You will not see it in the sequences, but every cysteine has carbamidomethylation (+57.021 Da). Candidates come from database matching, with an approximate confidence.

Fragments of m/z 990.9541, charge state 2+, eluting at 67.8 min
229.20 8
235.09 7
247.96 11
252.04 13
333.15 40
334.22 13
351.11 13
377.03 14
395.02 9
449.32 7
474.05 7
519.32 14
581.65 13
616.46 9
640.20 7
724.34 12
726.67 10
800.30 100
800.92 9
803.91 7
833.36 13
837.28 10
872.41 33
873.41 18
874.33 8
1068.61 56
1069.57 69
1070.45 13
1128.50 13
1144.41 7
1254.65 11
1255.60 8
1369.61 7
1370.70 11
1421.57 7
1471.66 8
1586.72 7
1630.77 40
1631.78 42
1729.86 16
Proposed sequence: no peptide assigned
Neutral mass: 1979.894 Da

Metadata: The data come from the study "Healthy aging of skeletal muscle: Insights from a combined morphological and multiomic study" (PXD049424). Sample organism: Homo sapiens. The sample: material: skeletal muscle biopsy; clinical group: healthy (no neuromuscular disorder); extract: whole tissue protein lysate, tryptic digest. The digestion used trypsin. The peptide ions were fragmented by HCD; the mass spectrometer was Orbitrap Fusion Lumos. The fragment scans are low resolution (about ±0.5 m/z).